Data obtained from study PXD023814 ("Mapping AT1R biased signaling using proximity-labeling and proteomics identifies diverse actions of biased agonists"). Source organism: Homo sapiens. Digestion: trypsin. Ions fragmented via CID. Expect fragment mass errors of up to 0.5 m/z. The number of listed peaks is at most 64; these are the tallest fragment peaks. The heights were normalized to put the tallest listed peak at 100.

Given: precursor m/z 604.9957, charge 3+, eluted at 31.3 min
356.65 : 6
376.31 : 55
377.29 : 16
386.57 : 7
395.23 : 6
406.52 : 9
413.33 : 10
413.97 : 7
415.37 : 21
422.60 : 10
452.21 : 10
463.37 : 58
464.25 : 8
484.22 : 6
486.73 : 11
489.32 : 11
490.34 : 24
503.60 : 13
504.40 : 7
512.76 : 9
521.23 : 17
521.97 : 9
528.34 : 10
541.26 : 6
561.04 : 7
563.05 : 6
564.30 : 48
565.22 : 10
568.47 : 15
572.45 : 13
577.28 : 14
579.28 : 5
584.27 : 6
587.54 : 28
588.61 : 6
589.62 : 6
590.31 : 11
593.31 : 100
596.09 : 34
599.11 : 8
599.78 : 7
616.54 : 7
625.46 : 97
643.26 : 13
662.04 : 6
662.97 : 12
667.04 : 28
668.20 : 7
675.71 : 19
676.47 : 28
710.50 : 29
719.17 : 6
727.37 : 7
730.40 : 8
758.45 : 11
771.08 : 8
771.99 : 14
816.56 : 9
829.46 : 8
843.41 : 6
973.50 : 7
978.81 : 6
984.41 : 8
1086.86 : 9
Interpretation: (+229.16)-DVAQSLENYTSK(+229.16) (0.99)
PTMs: a TMT 6/10/11-plex tag on the N-terminus and a TMT 6/10/11-plex tag on K12 | Chemical formula: C73[13C]8H131N17[15N]2O27 | Calculated monoisotopic mass: 1811.9671 Da | Intensity explained: 43% | Cleavages seen: 8 of 11 | Source protein: Trafficking protein particle complex subunit 9 (TRAPPC9, Q96Q05) | Precursor neutral mass: 1811.965 Da
Assignments:
356.65 : 6 [?]
376.31 : 55 [y1]
377.29 : 16 [y1 isotope]
386.57 : 7 [?]
395.23 : 6 [?]
406.52 : 9 [?]
413.33 : 10 [b6-H2O++]
413.97 : 7 [?]
415.37 : 21 [?]
422.60 : 10 [b6++]
452.21 : 10 [?]
463.37 : 58 [y2]
464.25 : 8 [y2 isotope]
484.22 : 6 [?]
486.73 : 11 [b7++]
489.32 : 11 [?]
490.34 : 24 [?]
503.60 : 13 [?]
504.40 : 7 [?]
512.76 : 9 [?]
521.23 : 17 [?]
521.97 : 9 [?]
528.34 : 10 [?]
541.26 : 6 [?]
561.04 : 7 [?]
563.05 : 6 [?]
564.30 : 48 [y3]
565.22 : 10 [y3 isotope]
568.47 : 15 [?]
572.45 : 13 [?]
577.28 : 14 [?]
579.28 : 5 [?]
584.27 : 6 [?]
587.54 : 28 [?]
588.61 : 6 [?]
589.62 : 6 [?]
590.31 : 11 [?]
593.31 : 100 [?]
596.09 : 34 [?]
599.11 : 8 [p-H2O+++]
599.78 : 7 [?]
616.54 : 7 [?]
625.46 : 97 [b9++]
643.26 : 13 [b4]
662.04 : 6 [?]
662.97 : 12 [?]
667.04 : 28 [b10-H2O++]
668.20 : 7 [?]
675.71 : 19 [b10++]
676.47 : 28 [?]
710.50 : 29 [b11-H2O++ or y4-NH3]
719.17 : 6 [?]
727.37 : 7 [y4]
730.40 : 8 [b5]
758.45 : 11 [?]
771.08 : 8 [?]
771.99 : 14 [?]
816.56 : 9 [?]
829.46 : 8 [?]
843.41 : 6 [b6]
973.50 : 7 [?]
978.81 : 6 [?]
984.41 : 8 [?]
1086.86 : 9 [?]